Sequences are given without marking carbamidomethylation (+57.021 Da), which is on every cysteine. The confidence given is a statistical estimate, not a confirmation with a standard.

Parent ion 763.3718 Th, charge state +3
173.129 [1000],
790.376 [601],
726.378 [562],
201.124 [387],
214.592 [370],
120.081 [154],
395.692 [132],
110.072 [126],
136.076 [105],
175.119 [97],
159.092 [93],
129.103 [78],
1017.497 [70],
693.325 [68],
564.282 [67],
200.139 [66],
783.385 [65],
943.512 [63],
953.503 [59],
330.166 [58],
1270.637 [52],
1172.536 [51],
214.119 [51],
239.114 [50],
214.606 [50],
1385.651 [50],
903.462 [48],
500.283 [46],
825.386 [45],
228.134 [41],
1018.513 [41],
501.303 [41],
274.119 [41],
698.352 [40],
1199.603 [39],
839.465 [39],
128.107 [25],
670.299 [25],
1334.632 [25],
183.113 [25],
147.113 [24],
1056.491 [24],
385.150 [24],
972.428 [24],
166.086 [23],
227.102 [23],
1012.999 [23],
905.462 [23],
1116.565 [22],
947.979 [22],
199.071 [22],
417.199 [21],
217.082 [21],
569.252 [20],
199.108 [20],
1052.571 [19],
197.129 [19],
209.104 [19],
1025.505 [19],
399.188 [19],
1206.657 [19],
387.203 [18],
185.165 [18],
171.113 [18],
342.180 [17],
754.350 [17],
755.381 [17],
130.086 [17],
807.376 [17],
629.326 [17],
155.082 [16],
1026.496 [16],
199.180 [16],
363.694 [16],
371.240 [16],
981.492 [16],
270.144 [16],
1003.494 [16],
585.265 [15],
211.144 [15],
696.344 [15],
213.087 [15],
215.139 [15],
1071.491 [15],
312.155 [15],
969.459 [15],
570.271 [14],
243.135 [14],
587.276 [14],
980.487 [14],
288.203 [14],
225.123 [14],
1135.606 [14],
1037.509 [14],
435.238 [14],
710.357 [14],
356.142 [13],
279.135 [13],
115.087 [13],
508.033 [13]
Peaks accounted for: Imm-H = 110.072; Imm-W = 159.092; a2+ = 173.129; y1+ = 175.119; b2-H2O+ = 183.113; internal LT-H2O = 197.129; internal ES-H2O = 199.071; internal PE-CO = 199.108; internal NI-CO = 200.139; b2+ = 201.124; internal HA = 209.104; internal IP = 211.144; internal VN = 214.119; internal LT = 215.139; internal ES = 217.082; internal LE-H2O = 225.123; internal PE = 227.102; internal NI = 228.134; internal TH = 239.114; internal LE = 243.135; internal SW = 274.119; y2+ = 288.203; b3-H2O+ = 312.155; b3+ = 330.166; internal HAM[Oxidation] = 356.142; y6-CH4SO++ = 363.694; y3-CH4SO+ = 371.240; internal SWL = 387.203; y6++ = 395.692; b4-H2O+ = 399.188; b4+ = 417.199; y3+ = 435.238; y4-CH4SO+ = 500.283; y4+ = 564.282; b5-H2O+ = 585.265; y5-CH4SO+ = 629.326; y5+ = 693.325; b6-H2O+ = 698.352; y6-CH4SO+ = 726.378; y6+ = 790.376; y7-CH4SO+ = 839.465; y7+ = 903.462; y8-CH4SO+ = 953.503; y8+ = 1017.497; b9+ = 1025.505; y9-CH4SO+ = 1052.571; y9+ = 1116.565; b10+ = 1172.536; y10-CH4SO+ = 1199.603; b12+ = 1385.651
Possible identities: {"SLESWLTHAM[Oxidation]VNIPEEM[Oxidation]LR": "99%"}
Modifications: oxidation on M10 and oxidation on M17 | Molecular formula: C99H158N26O32S2 | Calculated monoisotopic mass: 2287.0977 Da | Precursor mass error: -1.8 ppm | Explained intensity: 71% | Protein match: MHC class II regulatory factor RFX1 (RFX1, P22670) | Protein positions: 717-735 | Species: Homo sapiens | Measured neutral mass: 2287.094 Da

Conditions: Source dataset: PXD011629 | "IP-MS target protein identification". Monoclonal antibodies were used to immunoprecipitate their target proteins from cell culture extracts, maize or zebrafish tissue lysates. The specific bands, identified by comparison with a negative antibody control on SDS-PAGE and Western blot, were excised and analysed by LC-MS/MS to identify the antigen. Recorded for this sample: material: SDS-PAGE gel band of immunoprecipitate; treatment: immunoprecipitation with monoclonal antibody; extract: antibody pull-down, in-gel digest. Digestion: trypsin. Frag. method: HCD.